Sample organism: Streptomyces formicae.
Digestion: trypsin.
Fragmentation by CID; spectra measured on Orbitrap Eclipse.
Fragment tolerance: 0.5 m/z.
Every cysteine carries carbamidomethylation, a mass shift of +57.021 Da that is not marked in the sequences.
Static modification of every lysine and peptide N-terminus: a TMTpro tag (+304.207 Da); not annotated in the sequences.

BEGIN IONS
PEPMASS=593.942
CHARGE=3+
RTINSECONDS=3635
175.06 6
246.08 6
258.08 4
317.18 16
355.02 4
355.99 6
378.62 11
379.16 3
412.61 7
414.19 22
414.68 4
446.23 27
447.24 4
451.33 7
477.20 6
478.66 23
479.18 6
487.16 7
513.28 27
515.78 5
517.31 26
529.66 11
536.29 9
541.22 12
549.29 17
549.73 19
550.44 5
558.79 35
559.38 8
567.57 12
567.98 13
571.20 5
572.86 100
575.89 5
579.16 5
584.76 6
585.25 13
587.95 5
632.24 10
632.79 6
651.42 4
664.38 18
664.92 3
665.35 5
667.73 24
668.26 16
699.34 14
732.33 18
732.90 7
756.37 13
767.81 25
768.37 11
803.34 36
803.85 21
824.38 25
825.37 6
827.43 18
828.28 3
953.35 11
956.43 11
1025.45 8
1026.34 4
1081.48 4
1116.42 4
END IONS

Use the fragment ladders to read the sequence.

The precursor sits at m/z 593.942 with charge 3+, so the neutral mass is 1778.804 Da.

y fragments, read from the C-terminus, starting with one water and one proton (19.018):
y1 175.06: +156.04 = R
y2 246.08: +71.02 = A
y3 317.18: +71.10 = A
y4 446.23: +129.05 = E
y5 517.31: +71.08 = A
y6 664.38: +147.07 = F
y7 824.38: +160.00 = C(+57.02)
y8 953.35: +128.97 = E
y(n) 1081.48: +128.13 = possibly Q, or A + G
Last y ion to whole peptide (MH+): 698.33 = a stretch that the mass alone does not identify

b ladder, starting at 1.007 for a proton, read from the N-terminus:
b2 536.29: +535.28 = possibly A + C(+57.02), after taking off the terminal +304.21
b3 699.34: +163.05 = Y
b4 756.37: +57.03 = G
b5 827.43: +71.06 = A
b6 956.43: +129.00 = E
b7 1116.42: +159.99 = C(+57.02)

Combined: <gap 535.28>YGAECFAEAAR. These steps give only the mass of each gap.

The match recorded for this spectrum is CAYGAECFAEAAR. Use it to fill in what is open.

535.28 Da is (tmtpro)-C(cam)A, whose residues add up to 535.275.
Its calculated mass is 1778.804 Da, and the precursor gives 1778.804.

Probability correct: 99%
Assigned peaks: 175.06 is y1, 246.08 is y2, 317.18 is y3, 412.61 is y7(2+), 414.19 is b5(2+), 446.23 is y4, 447.24 is y4 iso1, 477.20 is y8(2+), 478.66 is b6(2+), 517.31 is y5, 536.29 is b2, 541.22 is y10(2+), 549.73 is b7-H2O(2+), 558.79 is b7(2+), 632.24 is b8(2+), 664.38 is y6, 667.73 is b9(2+), 699.34 is b3, 732.33 is b10(2+), 756.37 is b4, 767.81 is b11(2+), 803.34 is b12(2+), 824.38 is y7, 825.37 is y7 iso1, 827.43 is b5, 828.28 is b5 iso1, 953.35 is y8, 956.43 is b6, 1081.48 is y10, 1116.42 is b7